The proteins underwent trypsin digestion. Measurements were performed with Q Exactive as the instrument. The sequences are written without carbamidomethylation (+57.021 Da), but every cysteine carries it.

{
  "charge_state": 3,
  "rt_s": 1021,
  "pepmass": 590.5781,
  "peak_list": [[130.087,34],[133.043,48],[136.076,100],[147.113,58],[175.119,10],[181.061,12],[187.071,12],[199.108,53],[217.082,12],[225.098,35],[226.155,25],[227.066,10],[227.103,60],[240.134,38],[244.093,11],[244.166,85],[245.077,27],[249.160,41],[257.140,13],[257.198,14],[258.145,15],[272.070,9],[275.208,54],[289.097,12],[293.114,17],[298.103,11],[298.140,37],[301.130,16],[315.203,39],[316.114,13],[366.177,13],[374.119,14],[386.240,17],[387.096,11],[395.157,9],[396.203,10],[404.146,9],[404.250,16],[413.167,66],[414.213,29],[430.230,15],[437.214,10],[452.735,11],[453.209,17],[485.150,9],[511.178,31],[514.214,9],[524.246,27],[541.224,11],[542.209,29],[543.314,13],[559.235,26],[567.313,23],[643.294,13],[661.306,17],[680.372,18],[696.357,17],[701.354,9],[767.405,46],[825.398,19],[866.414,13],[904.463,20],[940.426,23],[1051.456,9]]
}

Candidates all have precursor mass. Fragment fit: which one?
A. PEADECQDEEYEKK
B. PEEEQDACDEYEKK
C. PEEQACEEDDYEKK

Candidate A: PEADECQDEEYEKK.

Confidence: firm, 99%
Identified fragments:
  147.113 y1
  275.208 y2
  404.250 y3
  567.313 y4
  696.357 y5
  825.398 y6
  940.426 y7
  227.103 b2
  298.140 b3
  413.167 b4
  542.209 b5
  130.087 y1-NH3
  257.198 y2-H2O
  386.240 y3-H2O
  1051.456 y8-NH3
  395.157 b4-H2O
  199.108 a2
  514.214 a5
  187.071 AD internal
  217.082 DE-CO internal
  227.066 DE-H2O internal
  240.134 EK-H2O internal
  244.093 QD internal
  245.077 DE internal
  258.145 EK internal
  289.097 CQ internal
  293.114 EY internal
  298.103 EAD-H2O internal
  316.114 EAD internal
  374.119 DEE internal
  133.043 C(cam) immonium
  136.076 Y immonium